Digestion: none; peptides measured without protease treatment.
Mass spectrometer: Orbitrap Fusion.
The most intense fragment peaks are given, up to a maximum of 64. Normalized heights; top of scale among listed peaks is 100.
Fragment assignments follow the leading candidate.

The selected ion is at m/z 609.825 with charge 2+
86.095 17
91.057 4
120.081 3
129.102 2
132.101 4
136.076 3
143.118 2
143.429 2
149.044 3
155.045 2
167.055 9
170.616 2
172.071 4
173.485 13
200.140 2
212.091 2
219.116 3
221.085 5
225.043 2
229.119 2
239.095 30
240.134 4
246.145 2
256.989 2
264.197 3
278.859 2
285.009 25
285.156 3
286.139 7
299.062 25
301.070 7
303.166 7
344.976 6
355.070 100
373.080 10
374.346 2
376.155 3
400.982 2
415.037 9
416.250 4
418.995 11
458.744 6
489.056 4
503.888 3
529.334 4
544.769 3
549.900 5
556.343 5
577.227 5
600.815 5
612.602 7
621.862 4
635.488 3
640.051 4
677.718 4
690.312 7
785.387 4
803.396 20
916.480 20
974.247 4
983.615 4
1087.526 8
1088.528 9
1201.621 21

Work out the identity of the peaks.
L/I immonium 86.095
y1 132.101
a2 219.116
y2-NH3 229.119
y2 246.145
y3-H2O 285.156
y3-NH3 286.139
y3 303.166
b3 376.155
y4 416.250
y5 529.334
b6 577.227
parent-H2O++ 600.815
b7 690.312
b8-H2O 785.387
b8 803.396
b9 916.480

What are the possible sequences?
M[Oxidation]VEGSGLLLGNL [very strong, 99%]

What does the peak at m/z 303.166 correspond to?
m/z 303.166 is due to y3, that is, the last 3 residues (GNL), charge 1+.

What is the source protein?
Protein-glutamine gamma-glutamyltransferase E (TGM3, Q08188), residues 631 to 642.

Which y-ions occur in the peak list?
y1, y2, y3, y4 and y5.

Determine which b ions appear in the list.
b3, b6, b7, b8 and b9.